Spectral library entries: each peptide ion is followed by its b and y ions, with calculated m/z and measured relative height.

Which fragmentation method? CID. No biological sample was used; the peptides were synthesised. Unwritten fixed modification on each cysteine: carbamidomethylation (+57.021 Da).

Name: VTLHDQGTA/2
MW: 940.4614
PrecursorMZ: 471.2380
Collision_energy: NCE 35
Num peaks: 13
191.103 12 y2
201.123 12 b2
376.183 19 y4
421.704 6 y8²⁺
426.714 100 b8²⁺
451.266 12 b4
566.293 25 b5
628.269 12 y6
694.352 25 b6
741.353 31 y7
751.373 25 b7
842.400 6 y8
852.421 19 b8

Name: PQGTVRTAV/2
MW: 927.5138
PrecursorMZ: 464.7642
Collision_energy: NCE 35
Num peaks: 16
226.119 34 b2
283.140 4 b3
320.182 5 b6²⁺
370.706 3 b7²⁺
384.188 4 b4
406.225 36 b8²⁺
416.238 3 y8²⁺
446.272 7 y4
483.256 1 b5
545.341 6 y5
639.357 3 b6
646.388 6 y6
703.410 100 y7
740.405 1 b7
811.442 2 b8
831.468 10 y8

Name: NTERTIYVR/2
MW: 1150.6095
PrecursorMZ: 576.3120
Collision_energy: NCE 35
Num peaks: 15
175.119 29 y1
216.098 6 b2
274.187 12 y2
404.245 100 y6²⁺
437.251 24 y3
468.767 18 y7²⁺
489.256 6 b8²⁺
501.242 18 b4
519.291 29 y8²⁺
550.335 41 y4
651.382 47 y5
715.373 24 b6
878.437 41 b7
936.526 6 y7
977.505 88 b8